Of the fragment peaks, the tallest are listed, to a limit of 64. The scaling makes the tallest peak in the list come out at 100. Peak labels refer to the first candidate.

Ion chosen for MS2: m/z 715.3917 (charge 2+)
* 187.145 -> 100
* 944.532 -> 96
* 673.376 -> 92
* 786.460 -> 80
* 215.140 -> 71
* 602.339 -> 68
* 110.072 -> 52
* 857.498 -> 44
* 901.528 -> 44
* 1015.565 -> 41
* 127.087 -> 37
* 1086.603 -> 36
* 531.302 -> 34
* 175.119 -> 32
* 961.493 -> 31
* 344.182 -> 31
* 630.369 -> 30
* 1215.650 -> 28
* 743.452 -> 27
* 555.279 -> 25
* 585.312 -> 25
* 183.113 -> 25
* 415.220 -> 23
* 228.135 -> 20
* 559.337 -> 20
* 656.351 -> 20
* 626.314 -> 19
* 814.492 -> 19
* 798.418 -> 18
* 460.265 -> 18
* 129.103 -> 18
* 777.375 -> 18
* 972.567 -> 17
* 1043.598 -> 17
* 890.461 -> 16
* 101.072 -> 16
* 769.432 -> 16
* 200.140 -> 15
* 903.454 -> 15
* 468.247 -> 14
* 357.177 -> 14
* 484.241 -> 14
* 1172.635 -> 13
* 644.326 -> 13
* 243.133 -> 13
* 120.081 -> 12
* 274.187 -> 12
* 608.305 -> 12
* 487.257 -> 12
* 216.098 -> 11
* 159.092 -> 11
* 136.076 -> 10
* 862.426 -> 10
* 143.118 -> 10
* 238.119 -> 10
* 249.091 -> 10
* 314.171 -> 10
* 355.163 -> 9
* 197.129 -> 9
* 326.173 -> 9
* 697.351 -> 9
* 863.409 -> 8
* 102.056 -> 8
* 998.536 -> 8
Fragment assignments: 175.12: y1, 460.27: y3, 531.30: y4, 602.34: y5, 673.38: y6, 786.46: y7, 857.50: y8, 944.53: y9, 1015.57: y10, 1086.60: y11, 1215.65: y12, 215.14: b2, 344.18: b3, 415.22: b4, 644.33: b7, 585.31: y5-NH3, 656.35: y6-NH3, 769.43: y7-NH3, 998.54: y10-NH3, 197.13: b2-H2O, 326.17: b3-H2O, 468.25: b5-H2O, 555.28: b6-H2O, 626.31: b7-H2O, 187.15: a2, 243.13: internal LE, 314.17: internal LEA, 102.06: E immonium
ID: TLEAASALAAANK(carb)R (0.90)
Modified residues: carbamylation on K13 | Formula: C59H104N20O21 | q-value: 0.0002 | Measured neutral mass: 1428.769 Da | Order taken from the database: T1-L2, N12-K13

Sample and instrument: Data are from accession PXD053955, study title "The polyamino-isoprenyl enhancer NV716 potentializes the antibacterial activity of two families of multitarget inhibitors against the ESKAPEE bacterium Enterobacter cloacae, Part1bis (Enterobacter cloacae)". The biological source of the sample is Enterobacter cloacae. Sample conditions: strain: ATCC 23355; material: cell lysate; extract: streptavidin enrichment of click-labelled proteins. Proteins were digested with trypsin. Analysis was carried out on Q Exactive Plus. The software merged each recognised isotope cluster into one peak at charge 1.